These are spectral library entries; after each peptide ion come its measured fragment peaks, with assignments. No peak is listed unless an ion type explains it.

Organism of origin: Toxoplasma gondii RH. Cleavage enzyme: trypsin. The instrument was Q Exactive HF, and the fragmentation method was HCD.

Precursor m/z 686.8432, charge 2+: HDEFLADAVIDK
102.055=87 (immonium E) | 110.072=999 (immonium H)
120.081=285 (immonium F) | 129.102=399 (y1-H2O)
130.086=200 (y1-NH3) | 147.113=305 (y1)
171.113=80 (internal AV) | 244.129=68 (y2-H2O)
253.093=461 (b2) | 262.140=450 (y2)
364.125=155 (b3-H2O) | 375.224=233 (y3)
382.135=142 (b3) | 392.146=63 (internal DEF)
474.293=62 (y4) | 529.205=157 (b4)
545.329=122 (y5) | 642.285=140 (b5)
677.833=222 (p-H2O^2+) | 713.319=89 (b6)
731.398=81 (y7) | 828.354=195 (b7)
899.388=339 (b8) | 998.459=203 (b9)
1120.582=70 (y10) | 1235.607=72 (y11)
Assignment confidence: 0.99

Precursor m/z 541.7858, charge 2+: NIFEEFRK
84.045=42 (immonium E-H2O) | 84.081=83 (immonium K-NH3)
86.097=560 (immonium L/I) | 87.056=52 (a1)
102.056=41 (immonium E) | 120.081=334 (immonium F)
129.103=112 (y1-H2O) | 130.087=37 (y1-NH3)
147.113=50 (y1) | 200.140=999 (a2)
228.134=161 (b2) | 249.123=50 (internal FE-CO)
277.119=46 (internal FE) | 428.221=54 (y6^2+)
450.283=108 (y3) | 579.327=102 (y4)
690.364=33 (y5-H2O) | 708.368=171 (y5)
838.412=36 (y6-NH3) | 855.437=526 (y6)
Assignment confidence: 0.99

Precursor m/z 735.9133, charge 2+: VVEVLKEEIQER
171.150=647 (a2) | 175.120=219 (y1)
185.165=37 (internal VL-CO) | 199.145=732 (b2)
201.124=140 (internal VE-CO) | 213.161=45 (internal VL)
229.118=266 (internal VE) | 242.187=107 (internal LK)
304.163=43 (y2) | 328.187=999 (b3)
342.203=49 (internal EVL) | 399.261=99 (a4)
427.256=277 (b4) | 432.220=94 (y3)
441.270=95 (internal VEVL) | 466.248=136 (y7^2+)
522.789=104 (y8^2+) | 545.306=177 (y4)
572.325=107 (y9^2+) | 627.839=153 (y10-H2O^2+)
636.846=232 (y10^2+) | 674.350=281 (y5)
686.379=122 (y11^2+) | 726.908=48 (p-H2O^2+)
785.383=43 (y6-H2O) | 803.392=792 (y6)
931.487=871 (y7) | 1044.572=733 (y8)
1143.643=251 (y9) | 1254.671=37 (y10-H2O)
1272.687=328 (y10)
Assignment confidence: 0.99

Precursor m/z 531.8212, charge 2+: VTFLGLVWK
74.061=76 (immonium T) | 86.097=201 (immonium L/I)
120.081=999 (immonium F) | 129.103=101 (y1-H2O)
130.086=87 (y1-NH3) | 147.113=190 (y1)
159.091=174 (immonium W) | 173.129=857 (a2)
183.113=169 (b2-H2O) | 201.124=344 (b2)
221.128=306 (internal TF-CO) | 233.165=204 (internal FL-CO)
249.124=149 (internal TF) | 261.161=89 (internal FL)
270.181=135 (internal GLV) | 284.197=124 (internal LGL)
286.156=109 (internal VW) | 316.167=81 (y2-NH3)
318.181=216 (internal FLG) | 330.181=211 (b3-H2O)
333.192=808 (y2) | 383.266=83 (internal LGLV)
431.266=160 (internal FLGL) | 432.262=200 (y3)
456.261=77 (internal GLVW) | 602.365=435 (y5)
715.449=263 (y6) | 862.523=232 (y7)
963.572=127 (y8)
Assignment confidence: 0.99

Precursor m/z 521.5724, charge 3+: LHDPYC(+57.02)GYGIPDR
110.072=85 (immonium H) | 133.043=165 (immonium C(cam))
136.076=999 (immonium Y) | 175.119=474 (y1)
194.103=84 (y3^2+) | 213.087=50 (internal DP)
251.148=115 (b2) | 253.094=73 (internal HD)
290.147=41 (y2) | 348.164=54 (b3-H2O)
366.177=207 (b3) | 370.172=157 (y3-NH3)
387.199=520 (y3) | 463.231=47 (b4)
500.283=61 (y4) | 557.305=459 (y5)
626.294=58 (b5) | 720.367=84 (y6)
777.389=168 (y7) | 843.345=98 (b7)
Assignment confidence: 0.99